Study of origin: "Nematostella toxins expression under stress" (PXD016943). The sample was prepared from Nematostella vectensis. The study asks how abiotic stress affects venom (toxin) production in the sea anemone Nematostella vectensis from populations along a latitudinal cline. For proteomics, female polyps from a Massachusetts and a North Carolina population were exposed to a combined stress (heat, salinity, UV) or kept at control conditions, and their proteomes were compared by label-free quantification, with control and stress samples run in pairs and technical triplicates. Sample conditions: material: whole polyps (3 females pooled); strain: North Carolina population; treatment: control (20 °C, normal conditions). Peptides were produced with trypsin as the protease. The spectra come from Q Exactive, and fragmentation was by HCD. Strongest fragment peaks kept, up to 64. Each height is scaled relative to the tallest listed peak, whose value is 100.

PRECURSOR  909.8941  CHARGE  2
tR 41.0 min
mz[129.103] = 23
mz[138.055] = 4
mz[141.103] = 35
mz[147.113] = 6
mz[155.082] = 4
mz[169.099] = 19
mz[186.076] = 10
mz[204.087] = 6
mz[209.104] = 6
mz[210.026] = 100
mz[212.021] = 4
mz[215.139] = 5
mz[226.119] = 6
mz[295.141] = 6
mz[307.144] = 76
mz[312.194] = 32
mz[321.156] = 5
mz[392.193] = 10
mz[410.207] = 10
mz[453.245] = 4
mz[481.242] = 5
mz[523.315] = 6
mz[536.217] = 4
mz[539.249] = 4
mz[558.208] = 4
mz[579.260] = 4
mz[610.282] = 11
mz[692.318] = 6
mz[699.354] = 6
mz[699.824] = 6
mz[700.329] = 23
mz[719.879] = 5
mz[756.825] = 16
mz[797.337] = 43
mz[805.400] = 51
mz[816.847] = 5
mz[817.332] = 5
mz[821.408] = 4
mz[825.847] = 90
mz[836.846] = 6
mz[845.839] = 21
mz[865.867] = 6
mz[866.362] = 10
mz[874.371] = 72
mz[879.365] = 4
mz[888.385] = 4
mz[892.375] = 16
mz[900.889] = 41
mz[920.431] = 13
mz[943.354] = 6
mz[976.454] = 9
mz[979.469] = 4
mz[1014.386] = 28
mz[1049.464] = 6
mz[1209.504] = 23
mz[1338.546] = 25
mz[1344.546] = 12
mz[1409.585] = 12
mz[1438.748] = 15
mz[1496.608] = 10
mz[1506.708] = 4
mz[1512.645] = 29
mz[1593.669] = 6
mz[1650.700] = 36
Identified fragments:
147.11  y1 +K
307.14  y2 +C[Carbamidomethyl]
536.22  y4 +ND
692.32  y5 +R
805.40  y6 +L
920.43  y7 +D
1049.46  y8 +E
1209.50  y9 +C[Carbamidomethyl]
1338.55  y10 +E
1409.59  y11 +A
1496.61  y12 +S
1593.67  y13 +P
797.34  y13²⁺
1650.70  y14 +G
825.85  y14²⁺
874.37  y15²⁺ +P
169.10  b2 +AP
226.12  b3 +G
410.21  b5 +PS
481.24  b6 +A
610.28  b7 +E
1014.39  b10 +C[Carbamidomethyl]ED
1512.65  b14
756.83  b14²⁺
836.85  b15²⁺ +C[Carbamidomethyl]
129.10  y1-H2O
816.85  y14-H2O²⁺
817.33  y14-NH3²⁺
865.87  y15-NH3²⁺
392.19  b5-H2O
141.10  a2
453.25  a6
900.89  p-H2O²⁺
155.08  int(PG)
539.25  int(PGPSAE)
866.36  y15-NH3²⁺ isotope
Sequence: APGPSAEC[Carbamidomethyl]EDLRNDC[Carbamidomethyl]K
Probability correct: 99%
PTMs: carbamidomethylation on C8 and carbamidomethylation on C15
Molecular formula: C71H115N23O29S2
Calculated monoisotopic mass: 1817.7672 Da
Precursor error: +3.5 ppm
Intensity explained: 69%
Backbone bonds with an ion: 14 of 15
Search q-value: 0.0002
Order taken from the database: N13-D14